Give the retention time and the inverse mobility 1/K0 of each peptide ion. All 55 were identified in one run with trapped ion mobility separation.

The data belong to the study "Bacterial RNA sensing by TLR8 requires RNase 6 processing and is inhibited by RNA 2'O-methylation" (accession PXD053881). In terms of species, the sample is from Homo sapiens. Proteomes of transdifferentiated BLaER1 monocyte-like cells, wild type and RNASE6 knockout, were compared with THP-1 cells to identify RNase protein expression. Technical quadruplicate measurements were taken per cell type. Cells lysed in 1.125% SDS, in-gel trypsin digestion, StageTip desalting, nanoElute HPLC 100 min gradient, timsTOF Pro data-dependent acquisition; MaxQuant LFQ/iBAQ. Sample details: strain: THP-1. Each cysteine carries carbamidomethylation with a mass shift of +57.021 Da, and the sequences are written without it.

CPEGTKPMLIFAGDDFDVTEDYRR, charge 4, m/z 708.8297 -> 1/K0 0.971, RT 73.4 min
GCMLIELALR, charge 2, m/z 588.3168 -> 1/K0 0.911, RT 78.9 min
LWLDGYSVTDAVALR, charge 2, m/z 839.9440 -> 1/K0 1.064, RT 83.5 min
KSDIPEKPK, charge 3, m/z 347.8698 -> 1/K0 0.705, RT 3.0 min
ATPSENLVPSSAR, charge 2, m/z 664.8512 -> 1/K0 0.933, RT 27.3 min
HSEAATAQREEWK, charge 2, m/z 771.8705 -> 1/K0 1.054, RT 7.1 min
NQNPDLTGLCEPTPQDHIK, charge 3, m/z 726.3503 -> 1/K0 0.888, RT 42.8 min
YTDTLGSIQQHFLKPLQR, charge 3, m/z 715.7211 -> 1/K0 0.947, RT 69.0 min
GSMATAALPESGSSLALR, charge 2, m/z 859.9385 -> 1/K0 1.099, RT 59.5 min
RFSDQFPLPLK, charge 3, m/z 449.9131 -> 1/K0 0.745, RT 63.3 min
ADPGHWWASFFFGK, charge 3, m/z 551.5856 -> 1/K0 0.785, RT 89.1 min
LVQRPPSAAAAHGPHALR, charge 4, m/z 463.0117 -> 1/K0 0.820, RT 12.3 min
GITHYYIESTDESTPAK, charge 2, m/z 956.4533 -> 1/K0 1.117, RT 31.6 min
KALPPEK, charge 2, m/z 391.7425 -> 1/K0 0.749, RT 4.2 min
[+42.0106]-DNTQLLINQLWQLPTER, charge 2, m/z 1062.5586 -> 1/K0 1.199, RT 93.1 min
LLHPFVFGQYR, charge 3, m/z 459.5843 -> 1/K0 0.765, RT 60.8 min
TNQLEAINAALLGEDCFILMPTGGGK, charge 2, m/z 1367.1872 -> 1/K0 1.365, RT 91.4 min
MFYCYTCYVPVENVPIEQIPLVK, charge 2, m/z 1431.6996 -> 1/K0 1.376, RT 88.4 min
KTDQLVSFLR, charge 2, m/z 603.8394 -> 1/K0 0.913, RT 48.9 min
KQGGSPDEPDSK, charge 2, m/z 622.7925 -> 1/K0 0.915, RT 14.1 min
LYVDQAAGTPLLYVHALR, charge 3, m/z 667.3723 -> 1/K0 0.917, RT 75.2 min
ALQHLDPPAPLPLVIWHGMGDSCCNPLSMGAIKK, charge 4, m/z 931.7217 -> 1/K0 1.130, RT 84.6 min
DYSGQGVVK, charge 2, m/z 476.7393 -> 1/K0 0.808, RT 12.4 min
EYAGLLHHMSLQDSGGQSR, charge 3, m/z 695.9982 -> 1/K0 0.890, RT 42.4 min
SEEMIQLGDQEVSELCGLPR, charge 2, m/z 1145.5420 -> 1/K0 1.242, RT 80.4 min
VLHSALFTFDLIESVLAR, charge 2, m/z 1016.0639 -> 1/K0 1.215, RT 94.3 min
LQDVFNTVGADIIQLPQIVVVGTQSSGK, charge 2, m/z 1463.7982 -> 1/K0 1.429, RT 94.0 min
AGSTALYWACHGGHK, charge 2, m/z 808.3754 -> 1/K0 1.075, RT 19.7 min
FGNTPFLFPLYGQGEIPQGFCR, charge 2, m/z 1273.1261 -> 1/K0 1.304, RT 89.8 min
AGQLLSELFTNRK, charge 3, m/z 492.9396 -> 1/K0 0.763, RT 63.7 min
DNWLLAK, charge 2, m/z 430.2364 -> 1/K0 0.767, RT 49.6 min
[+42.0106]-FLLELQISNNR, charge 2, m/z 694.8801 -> 1/K0 0.964, RT 92.2 min
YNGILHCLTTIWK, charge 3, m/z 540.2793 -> 1/K0 0.768, RT 77.6 min
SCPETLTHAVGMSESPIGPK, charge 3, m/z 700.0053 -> 1/K0 0.861, RT 50.5 min
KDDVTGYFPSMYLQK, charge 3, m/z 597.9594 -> 1/K0 0.790, RT 66.8 min
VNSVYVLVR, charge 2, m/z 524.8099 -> 1/K0 0.854, RT 44.8 min
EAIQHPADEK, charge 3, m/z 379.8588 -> 1/K0 0.709, RT 4.6 min
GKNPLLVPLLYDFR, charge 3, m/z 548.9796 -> 1/K0 0.807, RT 84.1 min
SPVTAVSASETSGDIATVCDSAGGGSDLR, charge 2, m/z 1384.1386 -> 1/K0 1.329, RT 60.9 min
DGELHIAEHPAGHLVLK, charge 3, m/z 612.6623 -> 1/K0 0.829, RT 37.2 min
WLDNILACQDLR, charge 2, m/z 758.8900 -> 1/K0 1.011, RT 77.0 min
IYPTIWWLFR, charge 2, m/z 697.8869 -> 1/K0 0.970, RT 92.4 min
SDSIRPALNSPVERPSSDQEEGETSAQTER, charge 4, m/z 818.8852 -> 1/K0 0.890, RT 32.6 min
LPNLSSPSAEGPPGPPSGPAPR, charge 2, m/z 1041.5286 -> 1/K0 1.142, RT 52.5 min
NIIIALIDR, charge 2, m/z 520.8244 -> 1/K0 0.849, RT 76.8 min
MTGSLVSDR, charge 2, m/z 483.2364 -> 1/K0 0.808, RT 14.8 min
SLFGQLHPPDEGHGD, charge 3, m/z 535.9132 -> 1/K0 0.816, RT 51.7 min
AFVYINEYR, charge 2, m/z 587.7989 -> 1/K0 0.922, RT 49.4 min
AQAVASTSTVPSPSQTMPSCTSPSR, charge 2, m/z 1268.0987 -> 1/K0 1.269, RT 41.2 min
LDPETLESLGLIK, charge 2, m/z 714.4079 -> 1/K0 1.007, RT 81.9 min
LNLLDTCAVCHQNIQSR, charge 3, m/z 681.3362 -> 1/K0 0.906, RT 50.5 min
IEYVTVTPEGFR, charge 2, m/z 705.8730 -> 1/K0 0.992, RT 62.5 min
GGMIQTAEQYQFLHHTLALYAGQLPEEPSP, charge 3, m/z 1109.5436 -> 1/K0 1.069, RT 86.0 min
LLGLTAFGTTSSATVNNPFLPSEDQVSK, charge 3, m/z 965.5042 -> 1/K0 1.069, RT 87.5 min
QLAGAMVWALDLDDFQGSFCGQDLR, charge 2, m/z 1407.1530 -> 1/K0 1.396, RT 92.6 min